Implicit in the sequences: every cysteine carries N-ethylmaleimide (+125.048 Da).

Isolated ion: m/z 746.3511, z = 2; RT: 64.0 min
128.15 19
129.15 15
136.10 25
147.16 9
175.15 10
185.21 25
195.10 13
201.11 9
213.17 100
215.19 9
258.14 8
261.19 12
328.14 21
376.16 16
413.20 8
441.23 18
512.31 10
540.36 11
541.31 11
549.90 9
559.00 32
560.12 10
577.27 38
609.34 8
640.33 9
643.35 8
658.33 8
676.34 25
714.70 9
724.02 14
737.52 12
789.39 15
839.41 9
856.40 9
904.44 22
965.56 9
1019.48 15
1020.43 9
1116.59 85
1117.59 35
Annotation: 147.16 y1, 261.19 y2, 577.27 y5, 676.34 y6, 789.39 y7, 904.44 y8, 1019.48 y9, 1116.59 y10, 559.00 y10^2, 640.33 y11^2, 213.17 b2, 658.33 y6-18, 549.90 y10-18^2, 195.10 b2-18, 128.15 a1, 185.21 a2, 376.16 y3 or b3, 737.52 precursor-18^2, 136.10 imm Y, 1020.43 y9 isotope, 1117.59 y10 isotope
Peptide: [Acetyl]-IGYPDDIVSNDNK
Confidence: leaning
Observed mass: 1490.688 Da

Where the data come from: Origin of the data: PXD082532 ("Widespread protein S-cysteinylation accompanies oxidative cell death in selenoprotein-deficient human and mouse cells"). Species listed for the study: Homo sapiens and Mus musculus. The protease here was trypsin. Spectra were acquired by HCD fragmentation; the instrument was Orbitrap Fusion Lumos. Expect fragment mass errors of up to 0.5 m/z.